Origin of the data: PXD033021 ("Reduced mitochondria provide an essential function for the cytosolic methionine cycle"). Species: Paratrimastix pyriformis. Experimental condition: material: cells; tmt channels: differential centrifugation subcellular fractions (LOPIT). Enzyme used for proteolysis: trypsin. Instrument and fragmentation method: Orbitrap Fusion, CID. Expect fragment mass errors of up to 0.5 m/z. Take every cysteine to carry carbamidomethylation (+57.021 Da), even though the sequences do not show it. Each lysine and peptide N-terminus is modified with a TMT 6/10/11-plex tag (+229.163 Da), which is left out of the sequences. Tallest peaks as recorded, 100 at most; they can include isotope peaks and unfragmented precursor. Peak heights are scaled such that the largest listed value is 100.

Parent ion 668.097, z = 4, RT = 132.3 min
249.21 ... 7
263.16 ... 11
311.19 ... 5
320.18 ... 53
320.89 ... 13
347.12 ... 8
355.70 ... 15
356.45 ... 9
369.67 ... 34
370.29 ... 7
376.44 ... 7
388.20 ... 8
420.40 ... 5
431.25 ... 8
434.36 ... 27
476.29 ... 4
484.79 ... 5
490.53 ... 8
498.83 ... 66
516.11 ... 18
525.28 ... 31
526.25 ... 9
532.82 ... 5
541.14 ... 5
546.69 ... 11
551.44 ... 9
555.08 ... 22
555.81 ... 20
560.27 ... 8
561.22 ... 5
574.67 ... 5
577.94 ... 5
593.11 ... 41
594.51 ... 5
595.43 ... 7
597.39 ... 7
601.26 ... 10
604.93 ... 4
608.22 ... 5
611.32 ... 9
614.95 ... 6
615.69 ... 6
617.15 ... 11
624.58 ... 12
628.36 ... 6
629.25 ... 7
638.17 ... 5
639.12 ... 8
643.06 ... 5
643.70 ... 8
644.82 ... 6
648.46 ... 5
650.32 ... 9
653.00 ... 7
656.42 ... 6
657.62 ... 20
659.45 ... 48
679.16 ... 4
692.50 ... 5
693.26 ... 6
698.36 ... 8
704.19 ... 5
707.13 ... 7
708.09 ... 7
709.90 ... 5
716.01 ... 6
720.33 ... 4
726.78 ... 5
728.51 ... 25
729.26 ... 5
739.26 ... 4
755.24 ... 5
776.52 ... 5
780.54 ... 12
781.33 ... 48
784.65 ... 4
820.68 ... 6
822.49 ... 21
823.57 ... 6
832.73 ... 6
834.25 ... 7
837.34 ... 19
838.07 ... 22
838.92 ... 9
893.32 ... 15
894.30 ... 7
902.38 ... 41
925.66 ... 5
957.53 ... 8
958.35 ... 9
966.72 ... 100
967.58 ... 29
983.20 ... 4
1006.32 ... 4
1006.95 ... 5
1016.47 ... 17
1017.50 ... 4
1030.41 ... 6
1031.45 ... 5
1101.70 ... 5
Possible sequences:
1) TGHNVEELFQAIAHAYVEQQR (99%)
Modified residues: only the fixed ones; Theoretical neutral mass: 2668.3561 Da; Intensity explained: 55%; Bond coverage: 16 of 20; Species: Paratrimastix pyriformis; Precursor neutral mass: 2668.359 Da
Ion assignments: 966.72 is y16^2; 498.83 is b7^2; 320.18 is b4^2; 781.33 is y13^2; 659.45 is y5; 902.38 is y15^2; 593.11 is b14^3; 369.67 is b5^2; 525.28 is b3; 434.36 is b6^2; 728.51 is b11^2; 822.49 is y6; 837.34 is y14^2; 516.11 is y8^2; 1016.47 is y17^2; 893.32 is y7 or y15-H2O^2; 263.16 is b3^2; 551.44 is y9^2; 526.25 is b3 isotope; 957.53 is y16-H2O^2; 388.20 is b2; 643.70 is y11^2; 431.25 is y3; 560.27 is y4; 823.57 is y6 isotope; 1030.41 is y8; 1101.70 is y9